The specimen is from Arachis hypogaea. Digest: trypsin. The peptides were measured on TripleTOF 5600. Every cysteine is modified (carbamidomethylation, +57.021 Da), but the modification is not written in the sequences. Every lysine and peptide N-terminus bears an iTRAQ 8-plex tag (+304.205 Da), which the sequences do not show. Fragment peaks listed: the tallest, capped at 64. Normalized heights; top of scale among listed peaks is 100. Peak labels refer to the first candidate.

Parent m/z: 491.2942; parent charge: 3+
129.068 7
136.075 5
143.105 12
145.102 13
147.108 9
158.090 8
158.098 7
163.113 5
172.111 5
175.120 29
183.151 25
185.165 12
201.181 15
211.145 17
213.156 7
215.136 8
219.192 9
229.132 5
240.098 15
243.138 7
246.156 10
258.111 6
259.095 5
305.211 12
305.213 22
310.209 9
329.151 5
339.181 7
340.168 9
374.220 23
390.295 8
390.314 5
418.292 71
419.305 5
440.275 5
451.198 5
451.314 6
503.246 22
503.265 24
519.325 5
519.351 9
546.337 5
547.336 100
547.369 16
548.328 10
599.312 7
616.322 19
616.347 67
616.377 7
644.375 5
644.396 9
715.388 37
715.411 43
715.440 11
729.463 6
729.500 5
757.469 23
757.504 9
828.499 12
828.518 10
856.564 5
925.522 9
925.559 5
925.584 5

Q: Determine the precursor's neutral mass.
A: With 1.00728 as the proton mass, (m/z − 1.00728) × 3 = 1470.861 Da.

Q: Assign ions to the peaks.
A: [(547.336, "b2"), (418.292, "b1"), (616.347, "y5"), (715.411, "y6"), (175.120, "y1"), (183.151, "internal PL-CO"), (503.265, "y4"), (757.469, "b4"), (374.220, "y3"), (305.213, "cleaved tag"), (211.145, "internal PL"), (240.098, "internal EQ-H2O"), (828.499, "y7"), (246.156, "y2"), (644.396, "b3"), (519.351, "a2"), (310.209, "internal PLV"), (390.295, "a1"), (158.090, "y1-NH3"), (243.138, "y4-H2O^2"), (616.377, "a3"), (599.312, "y5-NH3"), (258.111, "internal EQ"), (229.132, "y2-NH3"), (925.559, "y8"), (329.151, "internal EQA"), (856.564, "b5")]

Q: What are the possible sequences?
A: LEPLVIEQAR
Reliability: 99%
Other candidates: none in contention

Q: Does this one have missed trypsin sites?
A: Count: 0.

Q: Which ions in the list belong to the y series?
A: y1, y2, y3, y4, y5, y6, y7 and y8.

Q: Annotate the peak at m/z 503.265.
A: Ion y4 is the peak at m/z 503.265: the last 4 residues (EQAR), charge 1+.

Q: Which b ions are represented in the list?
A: b1, b2, b3, b4 and b5.